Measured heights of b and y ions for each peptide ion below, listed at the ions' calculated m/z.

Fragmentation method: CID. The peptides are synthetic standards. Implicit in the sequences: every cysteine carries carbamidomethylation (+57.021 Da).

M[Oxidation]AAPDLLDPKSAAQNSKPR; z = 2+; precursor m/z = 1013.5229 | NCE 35
502.197 10 b5
592.331 20 y11(2+)
615.281 20 b6
728.365 20 b7
762.928 50 y14(2+)
800.437 20 y7
843.392 270 b8
868.968 120 y16(2+)
871.474 20 y8
904.487 40 y17(2+)
940.005 40 y18(2+)
940.444 20 b9
958.506 70 y9
1068.539 10 b10
1183.654 999 y11
1298.681 70 y12
1411.765 30 y13
1524.849 40 y14
1736.929 30 y16
1754.874 10 b17

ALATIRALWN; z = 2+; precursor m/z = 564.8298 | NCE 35
185.128 50 b2
256.166 30 b3
319.140 470 y2
357.213 50 b4
405.763 10 b8(2+)
432.224 80 y3
437.251 20 y7(2+)
470.297 40 b5
472.769 70 y8(2+)
498.803 300 b9(2+)
503.261 80 y4
529.311 30 y9(2+)
626.398 130 b6
659.362 180 y5
697.436 100 b7
772.446 110 y6
810.520 999 b8
873.494 120 y7
944.531 200 y8
996.599 310 b9

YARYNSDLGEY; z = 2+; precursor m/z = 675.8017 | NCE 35
311.124 20 y2
368.145 60 y3
391.209 40 b3
481.229 60 y4
492.233 40 b8(2+)
520.743 50 b9(2+)
554.272 40 b4
558.751 20 y9(2+)
585.265 999 b10(2+)
594.270 20 y10(2+)
596.256 20 y5
668.315 40 b5
755.347 60 b6
797.331 20 y7
870.374 170 b7
960.395 40 y8
983.458 430 b8
1040.480 160 b9
1116.496 30 y9
1169.522 200 b10

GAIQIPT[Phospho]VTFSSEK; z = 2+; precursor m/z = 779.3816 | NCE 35
242.150 60 b3
276.155 10 y2
363.187 30 y3
370.208 100 b4
399.206 30 y7(2+)
450.219 100 y4
483.293 360 b5
489.713 10 y8(2+)
538.239 80 y9(2+)
580.345 40 b6
594.781 50 y10(2+)
597.288 150 y5
658.810 240 y11(2+)
698.336 280 y6
715.352 150 y12(2+)
750.871 440 y13(2+)
761.359 719 b7
797.404 60 y7
860.428 40 b8
961.475 30 b9
978.418 150 y8
1075.471 999 y9
1188.555 130 y10
1195.576 30 b11
1282.608 20 b12
1316.613 30 y11
1411.651 40 b13
1429.697 10 y12

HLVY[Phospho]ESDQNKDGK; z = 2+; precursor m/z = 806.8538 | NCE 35
251.150 549 b2
319.161 90 y3
345.182 10 y6(2+)
350.219 190 b3
447.256 50 y4
526.708 60 b8(2+)
561.299 140 y5
593.248 160 b4
632.248 70 y10(2+)
681.782 140 y11(2+)
689.358 559 y6
705.290 490 b11(2+)
722.291 340 b5
733.801 430 b12(2+)
738.324 450 y12(2+)
891.417 280 y8
924.350 999 b7
1020.459 130 y9
1052.408 210 b8
1166.451 230 b9
1263.489 450 y10
1294.546 240 b10
1362.557 839 y11
1409.573 410 b11
1466.595 20 b12
1475.641 40 y12

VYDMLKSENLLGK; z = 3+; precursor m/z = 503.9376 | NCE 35
204.134 60 y2
215.655 20 y4(2+)
263.139 110 b2
317.218 70 y3
378.166 70 b3
419.212 60 b7(2+)
430.302 130 y4
444.761 190 y8(2+)
483.734 30 b8(2+)
509.206 20 b4
540.755 20 b9(2+)
566.823 130 y10(2+)
597.297 30 b10(2+)
622.291 120 b5
624.337 999 y11(2+)
653.839 30 b11(2+)
682.350 10 b12(2+)
705.869 240 y12(2+)
888.515 20 y8

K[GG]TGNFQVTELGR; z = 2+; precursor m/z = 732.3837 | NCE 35
232.140 120 y2
337.695 20 y6(2+)
344.193 170 b2
345.224 300 y3
395.696 20 b6(2+)
401.214 60 b3
401.725 20 y7(2+)
445.230 20 b7(2+)
474.267 290 y4
475.259 50 y8(2+)
495.754 40 b8(2+)
515.257 110 b4
532.280 20 y9(2+)
560.275 40 b9(2+)
575.315 909 y5
611.315 60 y11(2+)
645.328 90 b11(2+)
662.326 240 b5
674.383 519 y6
790.384 170 b6
802.442 430 y7
889.453 380 b7
949.510 450 y8
990.500 120 b8
1063.553 150 y9
1119.543 150 b9
1120.575 999 y10
1221.622 170 y11
1232.627 270 b10
1289.648 60 b11

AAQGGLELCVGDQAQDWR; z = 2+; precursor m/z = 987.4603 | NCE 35
361.198 380 y2
385.183 30 b5
476.225 220 y3
498.267 70 b6
537.752 20 y9(2+)
604.284 260 y4
627.310 160 b7
674.309 20 y11(2+)
675.321 340 y5
738.830 10 y12(2+)
740.394 270 b8
795.372 70 y13(2+)
803.379 300 y6
823.883 40 y14(2+)
852.394 210 y15(2+)
900.424 260 b9
916.423 410 y16(2+)
918.406 320 y7
951.942 40 y17(2+)
975.428 969 y8
999.493 210 b10
1056.514 150 b11
1074.496 549 y9
1171.541 220 b12
1234.527 999 y10
1299.600 180 b13
1347.611 669 y11
1370.637 210 b14
1476.654 330 y12
1498.695 220 b15
1589.738 40 y13
1613.722 230 b16
1646.759 50 y14
1703.781 60 y15
1799.802 110 b17

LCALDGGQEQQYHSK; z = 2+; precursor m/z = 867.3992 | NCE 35
274.122 148 b2
345.159 227 b3
371.204 182 y3
458.243 45 b4
460.217 125 y7(2+)
524.246 34 y8(2+)
534.267 114 y4
552.757 68 y9(2+)
573.270 307 b5
581.268 114 y10(2+)
638.781 68 y11(2+)
662.326 204 y5
687.313 23 b7
695.323 216 y12(2+)
730.842 386 y13(2+)
790.384 227 y6
794.346 34 b14(2+)
810.857 238 y14(2+)
815.372 68 b8
919.427 397 y7
944.414 79 b9
1047.485 227 y8
1072.473 148 b10
1104.507 227 y9
1161.528 999 y10
1200.531 159 b11
1276.555 851 y11
1389.639 193 y12
1460.676 284 y13
1500.654 261 b13
1587.686 79 b14

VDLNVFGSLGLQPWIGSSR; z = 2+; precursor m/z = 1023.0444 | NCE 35
406.204 140 y4
442.230 20 b4
519.289 50 y5
541.298 50 b5
688.366 30 b6
705.368 30 y6
745.388 20 b7
802.421 999 y7
832.420 20 b8
930.479 350 y8
945.504 110 b9
1002.525 60 b10
1043.563 80 y9
1100.585 440 y10
1115.609 140 b11
1213.669 80 y11
1243.668 400 b12
1300.701 40 y12
1340.721 20 b13
1357.722 150 y13
1504.791 170 y14
1526.800 30 b14
1603.859 10 y15
1639.884 90 b15

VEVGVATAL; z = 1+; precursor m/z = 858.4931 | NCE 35
328.187 10 b3
385.208 40 b4
474.292 10 y5
484.277 80 b5
531.314 50 y6
555.314 170 b6
630.382 130 y7
656.361 170 b7
727.398 999 b8

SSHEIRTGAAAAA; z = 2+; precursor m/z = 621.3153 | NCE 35
312.130 20 b3
441.173 60 b4
470.236 40 b9(2+)
505.754 250 b10(2+)
532.273 50 y7
534.283 360 y11(2+)
541.273 799 b11(2+)
554.257 50 b5
576.791 999 b12(2+)
688.374 70 y8
710.358 30 b6
801.458 70 y9
811.406 10 b7
868.427 20 b8
930.500 70 y10
939.464 30 b9
1010.501 30 b10
1081.538 30 b11